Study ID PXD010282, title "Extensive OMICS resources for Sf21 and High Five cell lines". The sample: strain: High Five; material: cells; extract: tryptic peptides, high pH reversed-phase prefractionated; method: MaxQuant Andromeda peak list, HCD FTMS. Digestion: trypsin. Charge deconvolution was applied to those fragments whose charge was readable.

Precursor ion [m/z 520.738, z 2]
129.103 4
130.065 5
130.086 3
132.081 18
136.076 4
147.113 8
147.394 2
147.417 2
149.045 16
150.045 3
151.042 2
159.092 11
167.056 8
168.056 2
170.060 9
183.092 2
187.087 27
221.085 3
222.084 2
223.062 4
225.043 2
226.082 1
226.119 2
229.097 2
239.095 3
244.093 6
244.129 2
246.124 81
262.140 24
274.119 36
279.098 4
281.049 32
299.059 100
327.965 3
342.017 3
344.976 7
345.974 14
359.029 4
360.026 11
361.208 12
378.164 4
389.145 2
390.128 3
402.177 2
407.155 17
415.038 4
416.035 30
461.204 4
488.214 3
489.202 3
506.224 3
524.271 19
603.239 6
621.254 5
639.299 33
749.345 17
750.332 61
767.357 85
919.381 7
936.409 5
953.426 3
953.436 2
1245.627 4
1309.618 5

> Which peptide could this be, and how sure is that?
SWQDYVDK [0.99]

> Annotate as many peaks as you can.
y6 767.357
a2 246.124
y6-NH3 750.332
b2 274.119
y5 639.299
y2 262.140
y4 524.271
internal QDY 407.155
y6-H2O 749.345
y3 361.208
imm W 159.092
y1 147.113
internal QD 244.093
y7-NH3 936.409
imm Y 136.076
internal DY 279.098
y1-H2O 129.103
internal DYV 378.164
internal QDYV 506.224
y1-NH3 130.086
y2-H2O 244.129
y7 953.436
b3 402.177